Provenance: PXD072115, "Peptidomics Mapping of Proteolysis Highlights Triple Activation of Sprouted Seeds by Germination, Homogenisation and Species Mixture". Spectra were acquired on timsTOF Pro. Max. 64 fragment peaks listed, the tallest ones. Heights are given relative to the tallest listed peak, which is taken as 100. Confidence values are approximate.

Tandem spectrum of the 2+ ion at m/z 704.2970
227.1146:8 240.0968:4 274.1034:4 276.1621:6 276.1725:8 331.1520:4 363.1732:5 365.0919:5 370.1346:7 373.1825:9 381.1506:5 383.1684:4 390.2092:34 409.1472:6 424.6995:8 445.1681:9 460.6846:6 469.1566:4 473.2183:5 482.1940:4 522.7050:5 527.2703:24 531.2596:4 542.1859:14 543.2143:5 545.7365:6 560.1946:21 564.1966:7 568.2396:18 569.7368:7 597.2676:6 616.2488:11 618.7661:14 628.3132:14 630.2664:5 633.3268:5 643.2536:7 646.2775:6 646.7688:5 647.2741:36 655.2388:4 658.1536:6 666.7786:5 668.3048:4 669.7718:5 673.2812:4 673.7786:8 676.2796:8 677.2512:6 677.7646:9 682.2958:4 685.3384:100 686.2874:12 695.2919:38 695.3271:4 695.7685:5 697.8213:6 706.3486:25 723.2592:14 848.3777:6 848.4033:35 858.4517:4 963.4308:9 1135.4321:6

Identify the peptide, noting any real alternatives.
  GGGTGDDYGTHNTR | 99%

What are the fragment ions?
int(TGD): 274.1034
y2: 276.1621
y3-NH3: 373.1825
y3: 390.2092
y7^2+: 424.6995
b6: 445.1681
y8-H2O^2+: 473.2183
y4: 527.2703
b7-H2O: 542.1859
b7: 560.1946
y10^2+: 568.2396
y11^2+: 618.7661
y5: 628.3132
y12^2+: 647.2741
y13-H2O^2+: 666.7786
y6-NH3: 668.3048
y6: 685.3384
p-H2O^2+: 695.2919
b8: 723.2592
y7: 848.4033
y8: 963.4308

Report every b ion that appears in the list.
b6, b7 and b8.

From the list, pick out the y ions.
y2, y3, y4, y5, y6, y7, y8, y10, y11 and y12.

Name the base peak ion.
The ion y6 accounts for m/z 685.3384: the last 6 residues (GTHNTR), charge 1+.